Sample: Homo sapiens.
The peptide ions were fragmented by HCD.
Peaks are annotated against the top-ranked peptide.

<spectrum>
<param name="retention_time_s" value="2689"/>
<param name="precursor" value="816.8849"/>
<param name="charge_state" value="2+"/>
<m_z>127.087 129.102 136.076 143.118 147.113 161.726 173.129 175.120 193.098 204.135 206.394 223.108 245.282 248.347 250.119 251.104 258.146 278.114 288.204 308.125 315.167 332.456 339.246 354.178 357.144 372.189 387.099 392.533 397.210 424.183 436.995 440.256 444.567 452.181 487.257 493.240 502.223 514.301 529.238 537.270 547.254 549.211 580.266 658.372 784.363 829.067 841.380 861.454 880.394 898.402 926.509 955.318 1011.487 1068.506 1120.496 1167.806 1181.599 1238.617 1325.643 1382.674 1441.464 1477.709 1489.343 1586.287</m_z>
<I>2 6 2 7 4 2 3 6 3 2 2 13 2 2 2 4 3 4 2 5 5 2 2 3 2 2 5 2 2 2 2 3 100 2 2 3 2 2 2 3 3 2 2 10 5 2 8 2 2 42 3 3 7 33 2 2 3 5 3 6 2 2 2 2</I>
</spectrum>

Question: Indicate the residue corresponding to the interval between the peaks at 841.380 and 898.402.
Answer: The gap equals 57.022 and corresponds to glycine (G), which has a residue mass of 57.021.

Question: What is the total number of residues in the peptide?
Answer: 18 residues.

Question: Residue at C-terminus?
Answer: It is arginine (R).

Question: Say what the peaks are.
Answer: 175.120 [y1 +R], 493.240 [y5], 580.266 [y6 +S], 784.363 [y8 +GF], 841.380 [y9 +G], 898.402 [y10 +G], 1011.487 [y11 +I], 1068.506 [y12 +G], 1181.599 [y13 +L], 1238.617 [y14 +G], 1325.643 [y15 +S], 1382.674 [y16 +G], 251.104 [b2 +SY], 308.125 [b3 +G], 452.181 [b5 +SG], 880.394 [y10-H2O], 547.254 [b6-H2O], 223.108 [a2], 424.183 [a5], 258.146 [internal SGL], 315.167 [internal GSGL], 136.076 [immonium Y]

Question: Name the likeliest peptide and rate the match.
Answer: SYGSGLGIGGGFSSSSGR (near certain)

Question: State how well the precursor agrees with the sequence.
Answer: Calculated m/z 816.8843 implies an error of +0.8 ppm.

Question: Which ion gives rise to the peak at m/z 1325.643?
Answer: The peak at m/z 1325.643 belongs to y15, i.e. the last 15 residues (SGLGIGGGFSSSSGR), charge 1+.